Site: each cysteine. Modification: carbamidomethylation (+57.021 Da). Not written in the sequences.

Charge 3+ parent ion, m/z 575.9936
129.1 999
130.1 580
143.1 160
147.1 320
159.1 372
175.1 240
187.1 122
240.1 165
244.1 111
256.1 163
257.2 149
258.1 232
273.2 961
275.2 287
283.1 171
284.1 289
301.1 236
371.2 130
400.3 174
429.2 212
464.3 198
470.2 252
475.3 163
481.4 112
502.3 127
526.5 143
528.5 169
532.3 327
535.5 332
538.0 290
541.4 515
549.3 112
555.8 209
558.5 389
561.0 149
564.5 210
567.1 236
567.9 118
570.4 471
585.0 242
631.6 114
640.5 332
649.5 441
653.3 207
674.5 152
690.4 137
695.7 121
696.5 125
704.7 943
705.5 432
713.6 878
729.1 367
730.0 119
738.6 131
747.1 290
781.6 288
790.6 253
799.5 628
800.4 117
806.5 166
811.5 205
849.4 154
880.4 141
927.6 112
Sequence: NWQELKKPNALEKK
Assignment confidence: 0.99
Mods: none
Calculated mass: 1724.9574 Da
Precursor mass error: +0.9 ppm
Matched intensity: 43%
Backbone bonds with an ion: 7 of 13
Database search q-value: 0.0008
Protein match: DNA-directed RNA polymerase subunit alpha (rpoA, A0ABU5LQ60)
Residues: 7-20
Order not shown by the fragments: K6-E12
Peak labels: y1+ at 147.1, y2+ at 275.2, y9++ at 528.5, y10++ at 585.0, y11++ at 649.5, y12++ at 713.6, y13++ at 806.5, b2+ at 301.1, b3+ at 429.2, b4+ at 558.5, b13++ at 790.6, y1-H2O+ at 129.1, b2-H2O+ at 283.1, b2-NH3+ at 284.1, b9-H2O++ at 561.0, a2+ at 273.2, y7++ or b6++ at 400.3, b7++ or y8++ at 464.3, y7+ or b6+ at 799.5, y8+ or b7+ at 927.6, W immonium at 159.1

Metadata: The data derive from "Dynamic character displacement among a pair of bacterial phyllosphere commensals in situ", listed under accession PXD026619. Organisms in this study: Rhizobium sp. Leaf68 and Sphingomonas sp. Leaf257. Peptides were generated by digestion with trypsin. Setup: Orbitrap Fusion, HCD. Fragment masses are of low resolution, good to about 0.5 m/z.